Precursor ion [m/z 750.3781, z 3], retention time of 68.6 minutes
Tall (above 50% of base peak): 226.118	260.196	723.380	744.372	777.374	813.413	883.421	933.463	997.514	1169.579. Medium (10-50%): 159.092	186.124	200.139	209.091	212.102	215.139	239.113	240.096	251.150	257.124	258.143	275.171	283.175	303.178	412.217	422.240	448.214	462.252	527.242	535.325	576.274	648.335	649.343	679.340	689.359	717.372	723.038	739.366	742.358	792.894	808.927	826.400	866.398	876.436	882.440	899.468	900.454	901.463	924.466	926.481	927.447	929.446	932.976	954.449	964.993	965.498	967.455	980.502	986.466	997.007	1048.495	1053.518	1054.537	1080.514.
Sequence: QQQTM[+15.9949]LRVSIDGVEWSDIK (confident, 99%)
Mods: oxidation on M5 | Molecular formula: C96H157N27O33S | Monoisotopic mass: 2248.1158 Da | Precursor error: -1.5 ppm | Cleavages seen: 11 of 18 | Organism: Mus musculus | Measured neutral mass: 2248.112 Da | Order not shown by the fragments: L6-I10, S16-D17, I18-K19
Peak identities: 159.092: immonium W | 239.113: b_2-H2O | 240.096: b_2-NH3 | 257.124: b_2 | 260.196: y_2 | 462.252: y_4 | 648.335: y_5 | 744.372: p-H2O^3 | 777.374: y_6 | 792.894: b_14-NH3^2 | 808.927: y_14^2 | 876.436: y_7 | 882.440: y_15^2 | 924.466: y_16-NH3^2 | 929.446: b_16-NH3^2 | 932.976: y_16^2 | 933.463: y_8 | 986.466: b_17-H2O^2 | 997.007: y_17^2 | 997.514: y_17^2+i | 1048.495: y_9

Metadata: Derived from Mus musculus. The sample: strain: NRAS-mutated mouse melanoma cells; material: cultured melanoma cells; medium: HAM F-12 with 10% fetal bovine serum; extract: anti-ARAF immunoprecipitation, on-bead tryptic digest. For digestion, trypsin was used. The instrument in this experiment was Q Exactive HF-X; ions were fragmented by HCD.